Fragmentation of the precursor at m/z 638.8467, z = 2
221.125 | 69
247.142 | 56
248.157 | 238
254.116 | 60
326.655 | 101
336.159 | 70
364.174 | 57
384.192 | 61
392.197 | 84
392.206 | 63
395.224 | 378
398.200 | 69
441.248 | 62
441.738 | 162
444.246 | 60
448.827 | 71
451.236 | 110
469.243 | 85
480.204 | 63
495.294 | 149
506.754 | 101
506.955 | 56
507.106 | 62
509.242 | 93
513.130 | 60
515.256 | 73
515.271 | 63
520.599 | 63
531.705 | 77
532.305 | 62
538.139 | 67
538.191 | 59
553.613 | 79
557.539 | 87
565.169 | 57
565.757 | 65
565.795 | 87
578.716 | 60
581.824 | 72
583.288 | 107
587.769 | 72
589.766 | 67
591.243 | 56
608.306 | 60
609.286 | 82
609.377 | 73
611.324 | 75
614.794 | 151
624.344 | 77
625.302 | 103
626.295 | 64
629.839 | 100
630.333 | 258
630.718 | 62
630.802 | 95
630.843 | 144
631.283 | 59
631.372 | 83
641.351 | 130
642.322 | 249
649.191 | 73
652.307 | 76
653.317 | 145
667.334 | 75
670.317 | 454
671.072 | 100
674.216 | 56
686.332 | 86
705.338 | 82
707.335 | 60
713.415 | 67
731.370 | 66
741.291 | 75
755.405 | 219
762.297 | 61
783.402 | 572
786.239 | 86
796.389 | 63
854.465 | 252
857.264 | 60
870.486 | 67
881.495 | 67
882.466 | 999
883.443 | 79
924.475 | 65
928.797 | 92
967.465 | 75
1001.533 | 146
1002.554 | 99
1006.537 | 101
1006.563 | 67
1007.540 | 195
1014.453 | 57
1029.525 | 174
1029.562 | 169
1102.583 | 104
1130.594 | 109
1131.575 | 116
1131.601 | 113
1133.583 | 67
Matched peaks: y2 +TK = 248.157, y3 +F = 395.224, y9 = 1006.537, y10^2+ +R = 581.824, b4 = 469.243, b5 +N = 583.288, b6 +S = 670.317, b7 +I = 783.402, b7^2+ = 392.206, b8 +V = 882.466, b8^2+ = 441.738, b9 +F = 1029.525, b9^2+ = 515.271, b10^2+ +T = 565.795, b4-H2O = 451.236, b6-H2O = 652.307, b6-H2O^2+ = 326.655, b9-NH3^2+ = 506.754, a4 = 441.248, a6 = 642.322, a7 = 755.405, a9 = 1001.533, precursor-H2O^2+ = 629.839, precursor-NH3^2+ = 630.333
Call: NRPTNSIVFTK, 99%
Mods: none; Chemical formula: C56H93N17O17; Mass error: -11.5 ppm; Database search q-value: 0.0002

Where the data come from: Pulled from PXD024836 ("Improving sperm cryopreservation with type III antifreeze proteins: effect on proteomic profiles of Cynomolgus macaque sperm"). Sample details: organism: Macaca fascicularis; material: sperm. Protein cleavage by trypsin. Acquisition instrument: timsTOF Pro.